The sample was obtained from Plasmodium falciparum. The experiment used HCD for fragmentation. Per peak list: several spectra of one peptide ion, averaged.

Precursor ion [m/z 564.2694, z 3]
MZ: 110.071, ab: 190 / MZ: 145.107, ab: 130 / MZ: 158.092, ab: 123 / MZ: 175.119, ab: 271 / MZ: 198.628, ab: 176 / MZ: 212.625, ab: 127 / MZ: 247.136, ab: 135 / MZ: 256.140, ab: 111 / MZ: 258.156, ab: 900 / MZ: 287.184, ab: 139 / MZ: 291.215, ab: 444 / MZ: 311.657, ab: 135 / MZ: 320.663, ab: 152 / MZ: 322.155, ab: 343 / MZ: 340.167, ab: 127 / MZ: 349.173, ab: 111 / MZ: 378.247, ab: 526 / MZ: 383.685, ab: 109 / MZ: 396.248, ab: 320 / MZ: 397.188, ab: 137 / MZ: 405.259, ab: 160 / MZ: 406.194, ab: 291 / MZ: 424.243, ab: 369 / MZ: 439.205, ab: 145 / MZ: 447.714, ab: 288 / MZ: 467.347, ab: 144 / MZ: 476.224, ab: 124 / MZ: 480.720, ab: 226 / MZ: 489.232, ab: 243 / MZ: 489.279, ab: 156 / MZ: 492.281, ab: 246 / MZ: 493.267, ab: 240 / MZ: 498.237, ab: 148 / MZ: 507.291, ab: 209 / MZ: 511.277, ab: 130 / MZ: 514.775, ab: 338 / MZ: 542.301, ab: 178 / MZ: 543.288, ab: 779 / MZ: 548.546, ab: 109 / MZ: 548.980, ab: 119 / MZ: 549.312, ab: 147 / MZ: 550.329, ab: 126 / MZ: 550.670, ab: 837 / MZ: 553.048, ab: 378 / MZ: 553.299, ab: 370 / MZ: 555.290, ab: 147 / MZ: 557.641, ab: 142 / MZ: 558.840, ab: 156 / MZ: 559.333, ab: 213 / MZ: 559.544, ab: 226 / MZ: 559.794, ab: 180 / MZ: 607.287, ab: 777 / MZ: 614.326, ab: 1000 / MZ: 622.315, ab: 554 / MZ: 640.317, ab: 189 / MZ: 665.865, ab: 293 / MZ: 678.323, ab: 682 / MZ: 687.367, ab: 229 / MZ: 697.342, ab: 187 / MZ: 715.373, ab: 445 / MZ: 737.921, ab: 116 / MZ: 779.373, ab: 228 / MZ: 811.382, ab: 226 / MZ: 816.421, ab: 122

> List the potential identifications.
[+144.1021]-AAHSEGNTTAGLDM[+15.9949]R, probability 99%

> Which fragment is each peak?
* 175.119 = y1
* 322.155 = y2
* 607.287 = y5
* 678.323 = y6
* 779.373 = y7
* 287.184 = b2
* 424.243 = b3
* 212.625 = b3^2
* 511.277 = b4
* 256.140 = b4^2
* 640.317 = b5
* 320.663 = b5^2
* 697.342 = b6
* 349.173 = b6^2
* 811.382 = b7
* 406.194 = b7^2
* 158.092 = y1-NH3
* 258.156 = y2-CH4SO
* 543.288 = y5-CH4SO
* 614.326 = y6-CH4SO
* 715.373 = y7-CH4SO
* 816.421 = y8-CH4SO
* 493.267 = b4-H2O
* 247.136 = b4-H2O^2
* 311.657 = b5-H2O^2
* 340.167 = b6-H2O^2
* 397.188 = b7-H2O^2
* 447.714 = b8-H2O^2
* 498.237 = b9-H2O^2
* 396.248 = a3
* 110.071 = immonium H
* 145.107 = whole tag

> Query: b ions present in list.
b2, b3, b4, b5, b6 and b7.

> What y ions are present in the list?
y1, y2, y5, y6 and y7.